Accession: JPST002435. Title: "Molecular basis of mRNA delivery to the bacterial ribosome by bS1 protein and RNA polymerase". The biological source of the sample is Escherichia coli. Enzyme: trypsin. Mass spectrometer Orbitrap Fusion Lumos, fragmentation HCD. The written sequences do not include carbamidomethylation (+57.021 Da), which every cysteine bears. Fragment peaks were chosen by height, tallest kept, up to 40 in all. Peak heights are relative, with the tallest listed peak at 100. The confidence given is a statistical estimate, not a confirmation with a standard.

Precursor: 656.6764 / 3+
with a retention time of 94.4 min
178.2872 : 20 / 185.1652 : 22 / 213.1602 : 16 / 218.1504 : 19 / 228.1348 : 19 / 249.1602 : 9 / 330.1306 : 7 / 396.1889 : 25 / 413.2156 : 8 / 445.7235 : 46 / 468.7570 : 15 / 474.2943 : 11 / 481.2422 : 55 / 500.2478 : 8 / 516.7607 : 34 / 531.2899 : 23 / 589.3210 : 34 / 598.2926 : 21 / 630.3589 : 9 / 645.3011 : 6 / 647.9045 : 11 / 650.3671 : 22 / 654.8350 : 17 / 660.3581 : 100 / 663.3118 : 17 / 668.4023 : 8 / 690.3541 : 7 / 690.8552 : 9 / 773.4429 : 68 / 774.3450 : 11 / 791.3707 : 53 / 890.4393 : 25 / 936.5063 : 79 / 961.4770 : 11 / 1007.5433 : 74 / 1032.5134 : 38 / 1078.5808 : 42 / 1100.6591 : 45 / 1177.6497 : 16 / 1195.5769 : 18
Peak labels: y2 (218.1504), y4 (474.2943), y5 (589.3210), y6 (660.3581), y7 (773.4429), y8 (936.5063), y8(2+) (468.7570), y9 (1007.5433), y10 (1078.5808), y11 (1177.6497), b2 (228.1348), b4 (413.2156), b5 (500.2478), b6 (663.3118), b7 (791.3707), b8 (890.4393), b9 (961.4770), b10 (1032.5134), b11 (1195.5769), b4-NH3 (396.1889), b6-H2O (645.3011), b7-NH3 (774.3450), int ADE[+14.0157] (330.1306)
Match: VQNASYQVAAYLADE[+14.0157]IAK [high, 85%]
Mods: methylation on E15
Chemical formula: C88H138N22O29
Precursor mass error: +3.7 ppm
Bond coverage: 13 of 17
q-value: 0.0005
Neutral mass: 1967.007 Da